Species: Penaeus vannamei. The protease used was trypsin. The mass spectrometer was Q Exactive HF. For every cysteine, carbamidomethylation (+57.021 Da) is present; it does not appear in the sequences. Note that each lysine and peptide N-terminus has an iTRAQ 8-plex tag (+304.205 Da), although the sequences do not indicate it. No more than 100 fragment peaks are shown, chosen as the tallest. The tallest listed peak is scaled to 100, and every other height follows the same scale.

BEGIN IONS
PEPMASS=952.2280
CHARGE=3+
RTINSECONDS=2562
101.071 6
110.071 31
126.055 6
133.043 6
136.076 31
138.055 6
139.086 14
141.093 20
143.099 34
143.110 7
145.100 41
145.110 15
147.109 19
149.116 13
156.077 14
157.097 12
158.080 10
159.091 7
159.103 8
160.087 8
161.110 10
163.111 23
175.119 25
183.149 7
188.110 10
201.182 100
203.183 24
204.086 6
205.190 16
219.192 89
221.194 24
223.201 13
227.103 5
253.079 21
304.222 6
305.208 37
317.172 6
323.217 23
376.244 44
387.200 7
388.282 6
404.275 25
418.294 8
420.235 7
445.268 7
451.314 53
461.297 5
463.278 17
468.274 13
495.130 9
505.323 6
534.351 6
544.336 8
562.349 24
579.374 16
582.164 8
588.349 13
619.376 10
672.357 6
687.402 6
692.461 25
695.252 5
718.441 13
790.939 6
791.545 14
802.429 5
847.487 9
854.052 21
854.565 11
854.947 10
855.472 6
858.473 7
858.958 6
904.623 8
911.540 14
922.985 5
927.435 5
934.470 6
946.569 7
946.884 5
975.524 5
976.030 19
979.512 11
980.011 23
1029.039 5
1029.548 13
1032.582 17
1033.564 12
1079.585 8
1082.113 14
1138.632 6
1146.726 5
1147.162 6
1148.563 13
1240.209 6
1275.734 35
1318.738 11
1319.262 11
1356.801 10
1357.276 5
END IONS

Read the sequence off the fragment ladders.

Neutral mass 2853.662 Da (precursor m/z 952.2280, 3+).

The y ladder begins at 19.018 (water plus a proton) and is read from the C-terminus:
y1 451.314: +432.296 = K(+304.21)
y2 579.374: +128.060 = Q
y3 692.461: +113.087 = L/I
y4 791.545: +99.084 = V
y5 904.623: +113.078 = L/I
Intact peptide (MH+) less the final y ion: 1950.05 = a stretch that the mass alone does not identify

The b series goes from the N-terminus, and its starting value is a proton (1.007):
b1 376.244: +375.237 = A with the terminal +304.21
b2 463.278: +87.034 = S
b3 562.349: +99.071 = V
b4 619.376: +57.027 = G
b5 718.441: +99.065 = V
b6 847.487: +129.046 = E
b ion 1033.564: +186.077 = a gap, perhaps W, or A + D, or E + G

b 1033.564 plus y 904.623 differs from the neutral mass plus two protons by 917.49 = a stretch that the mass alone does not identify

Combined: ASVGVE[186.077 Da][917.49 Da]LVLQK. These steps give only the mass of each gap. L is written for L/I.

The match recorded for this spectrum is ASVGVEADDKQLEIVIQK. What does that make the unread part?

Gap 186.077 -> AD (186.064)
Gap 917.49 -> DK[iTRAQ8plex]QLE (917.513)
Calculated mass 2853.658 Da; observed 2853.662 Da.

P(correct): 0.99
Explained peaks: 451.314 (y_1); 376.244 (b_1); 692.461 (y_3); 562.349 (b_3); 854.052 (y_9²⁺); 976.030 (b_13²⁺); 1032.582 (b_14²⁺); 463.278 (b_2); 579.374 (y_2); 1082.113 (b_15²⁺); 791.545 (y_4); 1148.563 (b_9); 718.441 (b_5); 1033.564 (b_8); 619.376 (b_4); 847.487 (b_6); 904.623 (y_5); 544.336 (b_3-H2O); 946.569 (p-NH3³⁺); 445.268 (b_2-H2O); 1240.209 (y_17²⁺); 790.939 (b_10²⁺); 1147.162 (y_15²⁺); 1138.632 (b_16²⁺); 101.071 (imm Q); 534.351 (a_3); 1146.726 (y_7)